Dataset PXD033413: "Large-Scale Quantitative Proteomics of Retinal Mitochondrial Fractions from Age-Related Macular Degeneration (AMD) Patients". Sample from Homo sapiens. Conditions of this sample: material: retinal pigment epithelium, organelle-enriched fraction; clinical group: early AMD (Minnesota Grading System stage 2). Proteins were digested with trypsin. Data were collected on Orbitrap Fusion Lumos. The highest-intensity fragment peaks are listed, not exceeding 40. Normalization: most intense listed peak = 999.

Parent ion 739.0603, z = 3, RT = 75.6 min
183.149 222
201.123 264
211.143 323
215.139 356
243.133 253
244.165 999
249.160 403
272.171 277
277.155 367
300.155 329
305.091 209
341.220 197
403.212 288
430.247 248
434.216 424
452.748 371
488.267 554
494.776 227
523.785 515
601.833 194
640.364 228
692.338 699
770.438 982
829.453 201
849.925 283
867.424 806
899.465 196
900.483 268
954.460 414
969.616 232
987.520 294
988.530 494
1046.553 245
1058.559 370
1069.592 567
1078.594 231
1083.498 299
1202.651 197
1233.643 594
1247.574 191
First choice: YLLKPLIGAYESPC(cam)QLHGR
Probability correct: 90%
PTMs: carbamidomethylation on C14
Molecular formula: C101H159N27O27S
Intensity explained: 20%
Bond coverage: 5 of 18
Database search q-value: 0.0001
Species: Homo sapiens
Residues whose order the peaks leave open: Y1-L2, L3-A9, P13-R19
Fragment ions:
183.149 222 ?
201.123 264 ?
211.143 323 ?
215.139 356 ?
243.133 253 ?
244.165 999 ?
249.160 403 a2
272.171 277 ?
277.155 367 b2
300.155 329 ?
305.091 209 ?
341.220 197 ?
403.212 288 ?
430.247 248 ?
434.216 424 y7 2+
452.748 371 ?
488.267 554 ?
494.776 227 ?
523.785 515 ?
601.833 194 ?
640.364 228 ?
692.338 699 ?
770.438 982 ?
829.453 201 ?
849.925 283 ?
867.424 806 y7
899.465 196 ?
900.483 268 ?
954.460 414 y8
969.616 232 b9
987.520 294 ?
988.530 494 ?
1046.553 245 ?
1058.559 370 ?
1069.592 567 ?
1078.594 231 ?
1083.498 299 y9
1202.651 197 ?
1233.643 594 ?
1247.574 191 ?